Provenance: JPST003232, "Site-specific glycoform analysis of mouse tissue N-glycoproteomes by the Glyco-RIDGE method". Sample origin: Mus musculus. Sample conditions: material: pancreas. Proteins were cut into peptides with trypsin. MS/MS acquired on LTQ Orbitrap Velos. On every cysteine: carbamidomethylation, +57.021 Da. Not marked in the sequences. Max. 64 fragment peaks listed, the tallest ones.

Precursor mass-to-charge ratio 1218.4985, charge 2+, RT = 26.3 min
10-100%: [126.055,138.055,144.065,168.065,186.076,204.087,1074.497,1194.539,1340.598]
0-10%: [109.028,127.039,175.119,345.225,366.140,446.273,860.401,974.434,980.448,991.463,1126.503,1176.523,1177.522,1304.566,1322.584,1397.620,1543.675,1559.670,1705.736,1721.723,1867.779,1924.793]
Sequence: VDGN[Glycan:HexNAc4Hex3Fuc1]CTGLR (0.90)
Chemical formula: C94H158N18O54S
Explained intensity: 78%
Backbone bonds with an ion: 3 of 8
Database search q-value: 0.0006
Residues the ladder does not order: V1-C5, G7-L8
Explained peaks: 138.055 is HexNAc fragment oxonium, 144.065 is HexNAc fragment oxonium, 168.065 is HexNAc-2H2O oxonium, 175.119 is y1, 186.076 is HexNAc-H2O oxonium, 204.087 is HexNAc oxonium, 345.225 is y3, 366.140 is HexHexNAc oxonium, 446.273 is y4, 991.463 is Y0, 1194.539 is Y1, 1340.598 is Y1+Fuc, 1397.620 is Y2, 1543.675 is Y2+Fuc, 1559.670 is Y3, 1721.723 is Y4